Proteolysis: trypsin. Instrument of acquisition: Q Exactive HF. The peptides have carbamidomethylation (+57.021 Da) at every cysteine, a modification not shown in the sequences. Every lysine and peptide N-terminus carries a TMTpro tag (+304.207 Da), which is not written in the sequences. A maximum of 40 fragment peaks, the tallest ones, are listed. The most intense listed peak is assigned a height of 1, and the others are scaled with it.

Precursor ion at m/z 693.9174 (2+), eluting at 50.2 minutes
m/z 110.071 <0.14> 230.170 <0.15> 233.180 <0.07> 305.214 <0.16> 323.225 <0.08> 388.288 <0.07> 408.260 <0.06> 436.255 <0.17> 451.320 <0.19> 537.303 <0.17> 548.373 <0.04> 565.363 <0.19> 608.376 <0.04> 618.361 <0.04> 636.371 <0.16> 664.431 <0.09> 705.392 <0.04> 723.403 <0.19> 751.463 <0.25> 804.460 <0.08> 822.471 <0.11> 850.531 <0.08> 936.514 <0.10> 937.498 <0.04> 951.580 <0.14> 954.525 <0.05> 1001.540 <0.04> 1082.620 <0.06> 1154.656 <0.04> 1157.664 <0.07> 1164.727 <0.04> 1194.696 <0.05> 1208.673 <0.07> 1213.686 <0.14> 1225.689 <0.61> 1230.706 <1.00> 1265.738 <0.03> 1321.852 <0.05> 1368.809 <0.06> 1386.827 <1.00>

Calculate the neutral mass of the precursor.
1385.820 Da = 2 × (m/z − 1.00728).

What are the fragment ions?
451.320: y_1; 565.363: y_2; 664.431: y_3; 751.463: y_4; 850.531: y_5; 951.580: y_6; 436.255: b_1; 537.303: b_2; 636.371: b_3; 723.403: b_4; 822.471: b_5; 936.514: b_6; 618.361: b_3-H2O; 705.392: b_4-H2O; 804.460: b_5-H2O; 408.260: a_1; 608.376: a_3; 1386.827: precursor; 305.214: cleaved tag

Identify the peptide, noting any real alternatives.
MTVSVNK 99%

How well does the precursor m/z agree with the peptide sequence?
Error in ppm: +0.3 (calculated m/z 693.9172).

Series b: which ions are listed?
b1, b2, b3, b4, b5 and b6.

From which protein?
Huntingtin-interacting protein 1 (Hip1, A0A8I6AA26), residues 6 to 12.